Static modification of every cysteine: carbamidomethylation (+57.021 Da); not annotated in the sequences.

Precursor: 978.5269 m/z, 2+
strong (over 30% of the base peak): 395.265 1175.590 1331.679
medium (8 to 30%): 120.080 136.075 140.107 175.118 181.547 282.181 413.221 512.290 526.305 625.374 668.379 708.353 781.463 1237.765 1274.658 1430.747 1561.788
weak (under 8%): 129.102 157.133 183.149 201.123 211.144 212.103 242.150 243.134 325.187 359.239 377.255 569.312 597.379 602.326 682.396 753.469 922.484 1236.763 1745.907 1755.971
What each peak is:
mz,ion
1175.590,y11
1331.679,y13
395.265,b3
1430.747,y14
1561.788,y15
282.181,PK[Propionyl] internal
708.353,y6
413.221,PK[Propionyl]M internal
526.305,b4
512.290,PK[Propionyl]MV internal
781.463,b7
175.118,y1
625.374,b5
668.379,PK[Propionyl]MVGV internal
1274.658,y12
682.396,b6
183.149,a2
569.312,PK[Propionyl]MVG internal
597.379,a5
211.144,b2
1745.907,y16
753.469,a7
325.187,GVPA internal
377.255,b3-18
Sequence: LPK[Propionyl]MVGVPAALDMMLTGR
ID confidence: weak, 40%
Alternative assignments: none of these - weak, 60%

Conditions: The study covers Escherichia coli and Homo sapiens. Conditions of this sample: strain: A549; material: cells; treatment: 4% formaldehyde fixation; dose: 1 mM labeling reagent; time: 30 min labeling; medium: Ham's F-12K with 10% FBS. The digesting enzyme was trypsin. Instrument: Orbitrap Eclipse (fragmentation by HCD).